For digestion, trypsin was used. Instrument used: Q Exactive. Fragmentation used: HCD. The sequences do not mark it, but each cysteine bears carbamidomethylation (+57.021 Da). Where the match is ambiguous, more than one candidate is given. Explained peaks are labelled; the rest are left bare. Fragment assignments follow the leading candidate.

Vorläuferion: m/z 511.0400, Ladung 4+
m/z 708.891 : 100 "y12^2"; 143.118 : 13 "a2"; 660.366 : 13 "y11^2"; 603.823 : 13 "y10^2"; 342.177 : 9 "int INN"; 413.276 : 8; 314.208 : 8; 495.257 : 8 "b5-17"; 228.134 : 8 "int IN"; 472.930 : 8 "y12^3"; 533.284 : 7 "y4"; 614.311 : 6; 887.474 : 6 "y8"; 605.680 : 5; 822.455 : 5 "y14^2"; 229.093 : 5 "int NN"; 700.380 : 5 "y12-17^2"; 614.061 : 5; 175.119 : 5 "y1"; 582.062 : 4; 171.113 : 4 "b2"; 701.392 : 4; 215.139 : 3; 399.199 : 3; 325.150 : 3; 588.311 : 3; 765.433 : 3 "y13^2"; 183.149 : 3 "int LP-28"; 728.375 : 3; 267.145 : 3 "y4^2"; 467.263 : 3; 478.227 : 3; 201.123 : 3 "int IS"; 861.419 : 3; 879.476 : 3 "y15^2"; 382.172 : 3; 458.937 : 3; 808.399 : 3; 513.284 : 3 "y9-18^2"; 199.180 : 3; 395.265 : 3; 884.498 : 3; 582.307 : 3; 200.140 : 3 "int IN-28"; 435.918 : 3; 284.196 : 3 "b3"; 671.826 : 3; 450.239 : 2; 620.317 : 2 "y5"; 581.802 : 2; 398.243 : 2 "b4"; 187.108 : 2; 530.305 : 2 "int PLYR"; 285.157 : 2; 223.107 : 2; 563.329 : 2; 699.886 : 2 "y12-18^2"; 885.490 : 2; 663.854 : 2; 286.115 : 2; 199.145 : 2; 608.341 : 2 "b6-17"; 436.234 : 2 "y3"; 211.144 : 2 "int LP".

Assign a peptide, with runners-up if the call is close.
GLINNLPLYRPGISPNFR 99%